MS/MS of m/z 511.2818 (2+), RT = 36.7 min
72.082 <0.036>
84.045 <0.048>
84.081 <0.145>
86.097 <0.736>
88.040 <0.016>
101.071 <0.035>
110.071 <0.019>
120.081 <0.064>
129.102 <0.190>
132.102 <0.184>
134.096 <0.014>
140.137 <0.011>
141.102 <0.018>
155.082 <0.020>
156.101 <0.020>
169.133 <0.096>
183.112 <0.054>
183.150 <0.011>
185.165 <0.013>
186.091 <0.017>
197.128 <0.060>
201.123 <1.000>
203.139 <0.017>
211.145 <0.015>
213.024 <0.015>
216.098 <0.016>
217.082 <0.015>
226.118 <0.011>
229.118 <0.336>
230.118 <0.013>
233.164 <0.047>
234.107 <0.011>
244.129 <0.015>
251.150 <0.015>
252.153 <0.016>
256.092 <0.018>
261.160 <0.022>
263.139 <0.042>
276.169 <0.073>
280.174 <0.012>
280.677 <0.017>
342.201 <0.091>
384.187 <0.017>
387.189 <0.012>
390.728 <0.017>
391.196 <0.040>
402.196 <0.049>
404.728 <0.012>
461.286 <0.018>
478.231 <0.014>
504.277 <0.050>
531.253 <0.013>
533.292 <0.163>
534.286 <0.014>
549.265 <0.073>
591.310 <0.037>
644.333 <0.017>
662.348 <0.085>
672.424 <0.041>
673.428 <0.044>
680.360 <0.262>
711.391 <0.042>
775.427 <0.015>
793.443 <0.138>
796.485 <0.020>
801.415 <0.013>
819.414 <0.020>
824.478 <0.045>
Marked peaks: 132.102 [y(1) +L]; 203.139 [y(2) +A]; 533.292 [y(5) +KDS]; 680.360 [y(6) +F]; 793.443 [y(7) +L]; 229.118 [b(2) +DL]; 342.201 [b(3) +L]; 387.189 [y(4)-H2O]; 662.348 [y(6)-H2O]; 775.427 [y(7)-H2O]; 801.415 [b(7)-H2O]; 88.040 [a(1)]; 201.123 [a(2)]; 233.164 [internal LF-CO]; 244.129 [internal KD]; 261.160 [internal LF]; 276.169 [internal FK]; 391.196 [internal FKD]; 402.196 [internal KDSA]; 478.231 [internal FKDS]; 504.277 [internal LFKD]; 84.081 [imm K-NH3]; 86.097 [imm L/I]; 120.081 [imm F]
Best hit: DLLFKDSAL
Confidence in the match: 98%
Explained intensity: 73%; Measured neutral mass: 1020.549 Da; Termini: one end was not made by the enzyme; Residues whose order the peaks leave open: D1-L2, K5-S7

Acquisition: The study's record names Bos taurus and Ovis aries. Protein cleavage by trypsin. The experiment used Q Exactive as its mass spectrometer.